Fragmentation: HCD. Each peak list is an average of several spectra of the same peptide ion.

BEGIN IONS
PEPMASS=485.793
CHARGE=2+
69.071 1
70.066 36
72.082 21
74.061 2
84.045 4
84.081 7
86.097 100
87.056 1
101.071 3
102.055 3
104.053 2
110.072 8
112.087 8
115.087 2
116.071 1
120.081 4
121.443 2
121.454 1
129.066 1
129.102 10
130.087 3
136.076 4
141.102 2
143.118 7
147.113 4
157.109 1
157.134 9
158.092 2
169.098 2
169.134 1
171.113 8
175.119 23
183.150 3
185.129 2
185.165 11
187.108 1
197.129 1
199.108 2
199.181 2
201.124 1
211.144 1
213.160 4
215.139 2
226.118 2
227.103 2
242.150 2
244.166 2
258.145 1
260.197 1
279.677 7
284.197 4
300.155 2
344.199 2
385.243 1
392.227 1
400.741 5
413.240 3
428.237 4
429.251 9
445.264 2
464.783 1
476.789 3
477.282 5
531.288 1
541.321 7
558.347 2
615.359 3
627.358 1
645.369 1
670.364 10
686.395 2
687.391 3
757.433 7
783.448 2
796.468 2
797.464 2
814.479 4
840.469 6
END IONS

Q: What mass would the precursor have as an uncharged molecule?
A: 969.571 Da; that is (m/z − 1.00728) times 2.

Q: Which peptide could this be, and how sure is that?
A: LGIEINRR
Estimated confidence: very high

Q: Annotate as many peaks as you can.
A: 84.045 immonium E-H2O, 86.097 immonium L/I, 87.056 immonium N, 102.055 immonium E, 112.087 immonium R-NH3, 143.118 a2, 157.109 y1-H2O, 158.092 y1-NH3, 171.113 b2, 175.119 y1, 279.677 y4^2+, 284.197 b3, 300.155 int. GIE, 344.199 y5^2+, 385.243 a4, 392.227 y6-NH3^2+, 400.741 y6^2+, 413.240 b4, 428.237 y3-NH3, 429.251 y7^2+, 445.264 y3, 476.789 parent-H2O^2+, 477.282 parent-NH3^2+, 541.321 y4-NH3, 558.347 y4, 670.364 y5-NH3, 687.391 y5, 783.448 y6-NH3, 796.468 b7, 840.469 y7-NH3

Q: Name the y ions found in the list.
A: y1, y3, y4, y5, y6 and y7.

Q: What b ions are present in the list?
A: b2, b3, b4 and b7.

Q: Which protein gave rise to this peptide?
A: PhoH-like protein (ybeZ, P0A9K3), residues 36 to 43.

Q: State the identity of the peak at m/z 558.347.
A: The peak at m/z 558.347 comes from y4, that is, the last 4 residues (INRR), charge 1+.